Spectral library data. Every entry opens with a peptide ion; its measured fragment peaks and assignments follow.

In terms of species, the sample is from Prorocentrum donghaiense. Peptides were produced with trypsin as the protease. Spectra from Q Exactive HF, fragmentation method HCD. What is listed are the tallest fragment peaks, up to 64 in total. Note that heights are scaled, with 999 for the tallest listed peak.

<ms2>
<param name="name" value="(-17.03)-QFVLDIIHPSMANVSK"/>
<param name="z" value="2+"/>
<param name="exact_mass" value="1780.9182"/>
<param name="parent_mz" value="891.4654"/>
<mz>102.271 110.071 129.102 130.086 147.112 152.248 197.193 200.744 205.052 216.135 223.157 229.117 234.144 251.149 304.390 323.994 328.185 330.179 333.215 342.203 358.175 447.255 471.261 501.210 586.286 595.050 600.278 699.368 736.361 737.339 812.452 833.416 949.508 952.473 953.458 970.477 1083.555 1311.675 1335.660 1449.706</mz>
<h>36 382 238 54 270 39 34 37 36 70 35 43 465 63 129 35 337 176 79 49 602 53 293 74 828 37 134 231 81 59 52 999 151 132 44 321 199 77 48 178</h>
<label>"" "imm(H)" "y1-H2O+" "y1-NH3+" "y1+" "" "" "" "" "y2-H2O+" "internal-IH-CO" "internal-LD" "y2+" "internal-IH" "" "" "internal-VLD" "a3+" "y3+" "internal-LDI" "b3+" "y4+" "b4+" "internal-PSMAN" "b5+" "" "internal-PSMANV" "b6+" "y7+" "" "b7+" "y8+" "b8+" "y9-H2O+" "y9-NH3+" "y9+" "y10+" "y12+" "b12+" "b13+"</label>
</ms2>
Conf.: firm, 99%

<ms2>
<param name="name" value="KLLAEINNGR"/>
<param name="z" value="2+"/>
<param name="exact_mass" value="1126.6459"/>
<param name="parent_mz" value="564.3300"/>
<mz>101.108 110.071 110.327 120.081 129.102 136.075 147.112 149.280 155.117 157.133 158.163 175.118 185.128 197.164 214.191 224.175 225.159 242.186 271.176 304.380 327.274 337.259 338.248 346.181 355.268 398.311 443.198 460.222 573.308 702.351 773.388 886.474 999.555</mz>
<h>70 21 17 18 999 17 14 13 24 28 15 48 55 195 15 64 28 53 16 29 25 67 20 17 32 18 25 56 119 157 336 470 253</h>
<label>"a1+" "" "" "" "" "" "" "" "" "internal-LA-CO" "" "y1+" "internal-LA" "" "a2+" "b2-H2O+" "b2-NH3+" "b2+" "" "" "a3+" "b3-H2O+" "" "y3+" "b3+" "" "y4-NH3+" "y4+" "y5+" "y6+" "y7+" "y8+" "y9+"</label>
</ms2>
Conf.: firm, 99%